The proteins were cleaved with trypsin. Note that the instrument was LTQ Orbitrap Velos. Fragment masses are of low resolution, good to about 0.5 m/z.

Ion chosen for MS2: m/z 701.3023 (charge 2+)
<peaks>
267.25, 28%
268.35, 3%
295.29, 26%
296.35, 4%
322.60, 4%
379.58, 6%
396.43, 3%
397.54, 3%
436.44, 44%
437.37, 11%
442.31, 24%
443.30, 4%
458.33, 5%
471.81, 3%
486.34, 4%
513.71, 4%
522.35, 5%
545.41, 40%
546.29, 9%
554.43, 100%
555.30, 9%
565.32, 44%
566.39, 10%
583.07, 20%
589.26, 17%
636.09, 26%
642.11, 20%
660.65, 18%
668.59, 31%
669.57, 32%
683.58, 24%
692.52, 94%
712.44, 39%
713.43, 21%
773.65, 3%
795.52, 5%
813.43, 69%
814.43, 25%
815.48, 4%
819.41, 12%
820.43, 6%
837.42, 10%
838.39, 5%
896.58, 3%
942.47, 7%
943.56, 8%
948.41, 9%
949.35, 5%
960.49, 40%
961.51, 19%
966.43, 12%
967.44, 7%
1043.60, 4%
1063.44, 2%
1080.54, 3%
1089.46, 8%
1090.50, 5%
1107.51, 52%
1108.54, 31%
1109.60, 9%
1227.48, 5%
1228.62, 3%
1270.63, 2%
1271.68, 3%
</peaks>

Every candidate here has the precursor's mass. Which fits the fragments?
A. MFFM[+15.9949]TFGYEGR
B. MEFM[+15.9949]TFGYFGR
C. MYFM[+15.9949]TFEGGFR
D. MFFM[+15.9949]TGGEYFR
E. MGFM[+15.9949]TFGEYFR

Chosen: C (MYFM[+15.9949]TFEGGFR).

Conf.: 99%
Fragment ions: 267.25 = a(2) | 295.29 = b(2) | 436.44 = y(4) | 437.37 = y(4) M+1 | 442.31 = b(3) | 443.30 = b(3) M+1 | 471.81 = y(8)-H2O^2 | 545.41 = y(9)-H2O^2 | 554.43 = y(9)^2 | 565.32 = y(5) | 566.39 = y(5) M+1 | 589.26 = b(4) | 636.09 = y(10)^2 | 692.52 = parent-H2O^2 | 712.44 = y(6) | 713.43 = y(6) M+1 | 795.52 = y(7)-H2O | 813.43 = y(7) | 814.43 = y(7) M+1 | 819.41 = b(6)-H2O | 820.43 = b(6)-H2O M+1 | 837.42 = b(6) | 838.39 = b(6) M+1 | 942.47 = y(8)-H2O | 948.41 = b(7)-H2O | 949.35 = b(7)-H2O M+1 | 960.49 = y(8) | 961.51 = y(8) M+1 | 966.43 = b(7) | 967.44 = b(7) M+1 | 1063.44 = b(9)-NH3 | 1080.54 = b(9) | 1089.46 = y(9)-H2O | 1107.51 = y(9) | 1108.54 = y(9) M+1 | 1227.48 = b(10) | 1228.62 = b(10) M+1 | 1270.63 = y(10)